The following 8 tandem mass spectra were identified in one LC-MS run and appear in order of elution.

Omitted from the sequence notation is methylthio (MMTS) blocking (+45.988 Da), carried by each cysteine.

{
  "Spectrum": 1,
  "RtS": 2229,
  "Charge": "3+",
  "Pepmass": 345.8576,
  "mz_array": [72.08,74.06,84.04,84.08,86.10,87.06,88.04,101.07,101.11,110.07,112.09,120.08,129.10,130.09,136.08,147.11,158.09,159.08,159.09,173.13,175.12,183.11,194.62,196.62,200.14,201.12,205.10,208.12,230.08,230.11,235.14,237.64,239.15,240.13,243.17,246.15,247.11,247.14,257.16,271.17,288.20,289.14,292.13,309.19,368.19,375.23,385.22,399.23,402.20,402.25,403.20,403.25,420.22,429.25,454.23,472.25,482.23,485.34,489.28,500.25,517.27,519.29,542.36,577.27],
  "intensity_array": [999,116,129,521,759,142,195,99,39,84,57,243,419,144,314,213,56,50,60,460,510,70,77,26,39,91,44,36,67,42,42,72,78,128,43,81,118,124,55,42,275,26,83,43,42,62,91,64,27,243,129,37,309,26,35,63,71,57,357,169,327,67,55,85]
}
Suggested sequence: KQYVDNIR
Assignment confidence: confident, 99%
Other candidates: nothing close
Mods: none
Molecular formula: C45H74N14O14
Precursor error: +0.1 ppm
Share of listed intensity explained: 61%
Observed mass: 1034.551 Da
Order not fixed by the main ion series: K1-Q2, D5-N6
Fragment annotation: y1 (175.12) | y2 (288.20) | y4 (517.27) | b2 (257.16) | b3 (420.22) | b4 (519.29) | y1-NH3 (158.09) | y2-NH3 (271.17) | y3-NH3 (385.22) | y4-NH3 (500.25) | b2-H2O (239.15) | b2-NH3 (240.13) | b2-H2O++ (120.08) | b3-NH3 (403.20) | a1 (101.11) | int. DN (230.08) | int. QY (292.13) | immonium V (72.08) | immonium Q-NH3 (84.04) | immonium K-NH3 (84.08) | immonium L/I (86.10) | immonium N (87.06) | immonium D (88.04) | immonium Q (101.07) | immonium R-NH3 (112.09) | immonium Y (136.08)

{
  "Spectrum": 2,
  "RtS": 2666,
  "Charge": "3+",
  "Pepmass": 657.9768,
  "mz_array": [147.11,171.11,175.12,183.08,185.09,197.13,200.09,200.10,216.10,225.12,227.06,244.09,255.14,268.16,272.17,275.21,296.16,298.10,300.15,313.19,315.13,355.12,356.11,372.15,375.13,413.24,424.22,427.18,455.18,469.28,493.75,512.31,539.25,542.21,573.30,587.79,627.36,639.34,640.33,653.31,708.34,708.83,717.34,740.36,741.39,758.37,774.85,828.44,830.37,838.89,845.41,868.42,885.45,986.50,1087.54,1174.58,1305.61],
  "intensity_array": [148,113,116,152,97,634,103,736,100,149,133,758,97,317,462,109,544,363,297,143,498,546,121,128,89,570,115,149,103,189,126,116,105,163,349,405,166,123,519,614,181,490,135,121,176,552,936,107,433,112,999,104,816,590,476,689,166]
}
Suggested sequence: (-17.03)-QLAQDQMSTTGSNSAGHKK
Assignment confidence: confident, 99%
Other candidates: nothing close
Mods: cyclisation to pyroglutamate on the N-terminus
Molecular formula: C79H130N26O31S
Precursor error: -1.5 ppm
Share of listed intensity explained: 64%
Observed mass: 1970.909 Da
Order not fixed by the main ion series: Q1-L2, S14-A15, G16-H17
Fragment annotation: y1 (147.11) | y2 (275.21) | y4 (469.28) | y6 (627.36) | y7 (741.39) | y8 (828.44) | y9 (885.45) | y10 (986.50) | y10++ (493.75) | y11 (1087.54) | y12 (1174.58) | y12++ (587.79) | y13 (1305.61) | y13++ (653.31) | y14++ (717.34) | y15++ (774.85) | y16++ (838.89) | b2 (225.12) | b3 (296.16) | b4 (424.22) | b5 (539.25) | y9-NH3 (868.42) | y14-H2O++ (708.34) | y14-NH3++ (708.83) | y16-NH3++ (830.37) | a2 (197.13) | a3 (268.16) | int. AQ (200.10) | int. SAG (216.10) | int. QD (244.09) | int. LAQ (313.19) | int. AQD (315.13) | int. QDQ (372.15) | int. DQM (375.13)

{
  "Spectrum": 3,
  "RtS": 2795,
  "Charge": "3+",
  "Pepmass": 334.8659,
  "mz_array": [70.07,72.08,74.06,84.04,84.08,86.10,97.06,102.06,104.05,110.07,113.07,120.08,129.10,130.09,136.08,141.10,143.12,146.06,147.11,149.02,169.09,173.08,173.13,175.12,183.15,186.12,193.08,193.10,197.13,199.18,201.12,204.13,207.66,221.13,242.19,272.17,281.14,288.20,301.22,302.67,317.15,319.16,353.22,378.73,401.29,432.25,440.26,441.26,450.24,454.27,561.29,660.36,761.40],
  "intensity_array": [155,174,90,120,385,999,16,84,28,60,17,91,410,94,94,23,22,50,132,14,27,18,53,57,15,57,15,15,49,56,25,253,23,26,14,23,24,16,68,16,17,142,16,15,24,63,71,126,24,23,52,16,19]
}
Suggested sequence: IKTVELDGK
Assignment confidence: confident, 99%
Other candidates: nothing close
Mods: none
Molecular formula: C44H79N11O15
Precursor error: +0.2 ppm
Share of listed intensity explained: 70%
Observed mass: 1001.576 Da
Order not fixed by the main ion series: I1-K2
Fragment annotation: y1 (147.11) | y1++ (74.06) | y2 (204.13) | y3 (319.16) | y4 (432.25) | y5 (561.29) | y6 (660.36) | y7 (761.40) | b2 (242.19) | y1-H2O (129.10) | y1-NH3 (130.09) | y2-H2O (186.12) | int. TV-CO (173.13) | int. TV (201.12) | immonium V (72.08) | immonium E-H2O (84.04) | immonium K-NH3 (84.08) | immonium L/I (86.10) | immonium E (102.06)

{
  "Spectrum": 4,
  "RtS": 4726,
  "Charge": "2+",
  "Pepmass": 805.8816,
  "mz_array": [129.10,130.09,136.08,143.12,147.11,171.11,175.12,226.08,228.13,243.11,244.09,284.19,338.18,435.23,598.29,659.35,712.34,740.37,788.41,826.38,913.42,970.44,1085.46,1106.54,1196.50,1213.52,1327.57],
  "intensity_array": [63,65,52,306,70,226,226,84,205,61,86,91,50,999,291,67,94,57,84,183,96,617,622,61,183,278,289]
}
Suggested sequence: GILNQDGSNNYPYR
Assignment confidence: confident, 99%
Other candidates: nothing close
Mods: none
Molecular formula: C69H103N21O24
Precursor error: +0.1 ppm
Share of listed intensity explained: 90%
Observed mass: 1609.749 Da
Order not fixed by the main ion series: G1-I2
Fragment annotation: y1 (175.12) | y2 (338.18) | y3 (435.23) | y4 (598.29) | y5 (712.34) | y6 (826.38) | y7 (913.42) | y8 (970.44) | y9 (1085.46) | y10 (1213.52) | y11 (1327.57) | b2 (171.11) | b3 (284.19) | y10-NH3 (1196.50) | a2 (143.12) | int. LN (228.13) | int. NQ (243.11) | int. QD (244.09) | immonium Y (136.08)

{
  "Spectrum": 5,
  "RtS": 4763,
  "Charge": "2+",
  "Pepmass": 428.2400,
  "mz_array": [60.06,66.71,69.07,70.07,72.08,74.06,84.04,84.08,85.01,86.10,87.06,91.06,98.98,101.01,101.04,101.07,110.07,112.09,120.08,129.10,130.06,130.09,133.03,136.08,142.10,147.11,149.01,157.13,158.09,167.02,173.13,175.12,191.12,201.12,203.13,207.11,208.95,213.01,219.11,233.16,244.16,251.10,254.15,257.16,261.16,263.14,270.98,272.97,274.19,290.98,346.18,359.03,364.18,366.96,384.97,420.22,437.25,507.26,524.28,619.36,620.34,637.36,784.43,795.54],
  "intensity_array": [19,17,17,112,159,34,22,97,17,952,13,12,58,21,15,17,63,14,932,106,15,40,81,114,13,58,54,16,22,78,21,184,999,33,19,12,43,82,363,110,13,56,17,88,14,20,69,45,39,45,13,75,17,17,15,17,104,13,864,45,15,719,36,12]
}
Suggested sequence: AFISYVR
Assignment confidence: confident, 99%
Other candidates: nothing close
Mods: none
Molecular formula: C41H62N10O10
Precursor error: +0.5 ppm
Share of listed intensity explained: 80%
Observed mass: 854.465 Da
Order not fixed by the main ion series: none
Fragment annotation: y1 (175.12) | y2 (274.19) | y3 (437.25) | y4 (524.28) | y5 (637.36) | y6 (784.43) | b2 (219.11) | y1-NH3 (158.09) | y2-NH3 (257.16) | y3-NH3 (420.22) | y4-NH3 (507.26) | y5-H2O (619.36) | y5-NH3 (620.34) | a2 (191.12) | int. IS-CO (173.13) | int. IS (201.12) | int. FI-CO (233.16) | int. SY (251.10) | int. FI (261.16) | int. YV (263.14) | int. ISY-H2O (346.18) | int. ISY (364.18) | immonium V (72.08) | immonium L/I (86.10) | immonium R-NH3 (112.09) | immonium F (120.08) | immonium Y (136.08)

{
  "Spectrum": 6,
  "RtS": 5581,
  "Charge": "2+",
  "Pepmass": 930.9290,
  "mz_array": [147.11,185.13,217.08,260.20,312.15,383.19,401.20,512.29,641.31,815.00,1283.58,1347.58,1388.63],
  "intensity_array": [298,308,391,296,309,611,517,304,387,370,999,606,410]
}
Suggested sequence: ALDTIEDDM(+15.99)SIEHDLK
Assignment confidence: probable, 90%
Other candidates: nothing close
Mods: oxidation on M9
Molecular formula: C77H125N19O32S
Precursor error: -1.3 ppm
Share of listed intensity explained: 81%
Observed mass: 1859.843 Da
Order not fixed by the main ion series: A1-L2, D3-T4, E6-I11, H13-D14
Fragment annotation: y1 (147.11) | y2 (260.20) | y4 (512.29) | y5 (641.31) | y11 (1347.58) | b2 (185.13) | b4 (401.20) | y11-CH4SO (1283.58) | b4-H2O (383.19) | int. DT (217.08)

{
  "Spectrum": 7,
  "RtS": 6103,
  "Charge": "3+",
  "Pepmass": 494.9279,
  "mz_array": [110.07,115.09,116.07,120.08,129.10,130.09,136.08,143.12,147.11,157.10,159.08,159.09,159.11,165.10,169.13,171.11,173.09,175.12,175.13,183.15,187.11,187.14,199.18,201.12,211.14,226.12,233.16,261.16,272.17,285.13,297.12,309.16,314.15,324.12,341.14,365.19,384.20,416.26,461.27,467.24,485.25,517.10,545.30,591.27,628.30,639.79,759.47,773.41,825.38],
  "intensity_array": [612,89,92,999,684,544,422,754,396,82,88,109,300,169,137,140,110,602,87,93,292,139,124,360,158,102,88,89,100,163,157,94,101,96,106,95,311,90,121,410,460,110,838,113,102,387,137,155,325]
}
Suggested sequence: FHVTPQDIEQLR
Assignment confidence: confident, 99%
Other candidates: nothing close
Mods: none
Molecular formula: C66H103N19O20
Precursor error: -0.5 ppm
Share of listed intensity explained: 45%
Observed mass: 1481.762 Da
Order not fixed by the main ion series: F1-H2, P5-Q6, Q10-L11
Fragment annotation: y1 (175.12) | y3 (416.26) | y4 (545.30) | y6 (773.41) | b2 (285.13) | b3 (384.20) | b4 (485.25) | b7 (825.38) | b4-H2O (467.24) | int. VT (201.12) | int. PQ (226.12) | int. PQD (341.14) | immonium H (110.07) | immonium F (120.08)

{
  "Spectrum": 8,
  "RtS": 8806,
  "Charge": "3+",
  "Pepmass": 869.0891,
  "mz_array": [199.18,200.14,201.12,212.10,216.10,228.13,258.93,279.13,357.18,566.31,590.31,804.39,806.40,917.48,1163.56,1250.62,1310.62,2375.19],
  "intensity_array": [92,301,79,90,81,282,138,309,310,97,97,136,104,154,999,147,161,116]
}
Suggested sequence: NLEYGQVLYSQFPNFSQTQVDK
Assignment confidence: probable, 90%
Other candidates: nothing close
Mods: none
Molecular formula: C118H173N29O38
Precursor error: -1.6 ppm
Share of listed intensity explained: 71%
Observed mass: 2604.245 Da
Order not fixed by the main ion series: N1-L2, Y4-V7, Y9-Q11, P13-Q17, T18-K22
Fragment annotation: y5 (590.31) | y10 (1163.56) | y11 (1310.62) | b2 (228.13) | b3 (357.18) | b7 (804.39) | b8 (917.48) | a2 (200.14) | int. PN (212.10) | int. SQ (216.10)

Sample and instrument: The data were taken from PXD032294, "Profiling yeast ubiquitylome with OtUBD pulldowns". The material is from Saccharomyces cerevisiae. Yeast grown in YPD to mid-log phase and lysed by cryogrinding with NEM. Lysate was native or urea-denatured, then pulled down with OtUBD or control resin and eluted with glycine pH 2.5. Proteins were MMTS-alkylated, trypsin-digested and analysed by LC-MS/MS on a Q Exactive. Sample details: material: whole cell lysate, affinity pulldown eluate; medium: YPD; time: mid-exponential phase. Digested with trypsin. The measurements were made on Q Exactive.